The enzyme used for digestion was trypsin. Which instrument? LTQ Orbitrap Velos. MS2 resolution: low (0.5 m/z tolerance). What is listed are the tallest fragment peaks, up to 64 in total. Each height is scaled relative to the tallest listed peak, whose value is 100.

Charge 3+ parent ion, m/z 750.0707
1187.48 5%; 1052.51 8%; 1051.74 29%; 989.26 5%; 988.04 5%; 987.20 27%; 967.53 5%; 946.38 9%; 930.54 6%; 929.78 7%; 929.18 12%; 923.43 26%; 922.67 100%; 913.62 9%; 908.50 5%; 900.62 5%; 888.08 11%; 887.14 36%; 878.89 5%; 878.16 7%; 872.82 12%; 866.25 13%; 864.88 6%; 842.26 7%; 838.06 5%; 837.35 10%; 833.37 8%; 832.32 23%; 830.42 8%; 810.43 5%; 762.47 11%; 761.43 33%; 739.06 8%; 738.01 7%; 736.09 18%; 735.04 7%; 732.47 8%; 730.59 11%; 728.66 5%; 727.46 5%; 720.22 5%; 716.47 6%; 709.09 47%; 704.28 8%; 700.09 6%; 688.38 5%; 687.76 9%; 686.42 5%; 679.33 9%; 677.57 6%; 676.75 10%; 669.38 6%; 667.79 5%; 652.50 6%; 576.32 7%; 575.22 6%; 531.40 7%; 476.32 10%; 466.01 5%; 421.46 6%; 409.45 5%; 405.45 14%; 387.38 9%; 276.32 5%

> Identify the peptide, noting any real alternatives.
HLGIPVTVLMGANLAGEVAEEK, 99%

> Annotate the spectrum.
276.32,y2
387.38,y3-H2O
405.45,y3
409.45,b8(2+)
421.46,b4
466.01,b9(2+)
476.32,y4
531.40,b10(2+)
575.22,y5
652.50,b13(2+)
686.42,y6-H2O
704.28,y6
709.09,b14(2+)
716.47,y14(2+)
761.43,y7
762.47,y7 iso1
832.32,y8
833.37,y8 iso1
837.35,b17(2+)
866.25,y17(2+)
887.14,b18(2+)
913.62,b19-H2O(2+) or b9-NH3
922.67,b19(2+)
987.20,b20(2+)
1051.74,b21(2+)

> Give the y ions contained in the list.
y2, y3, y4, y5, y6, y7, y8, y14 and y17.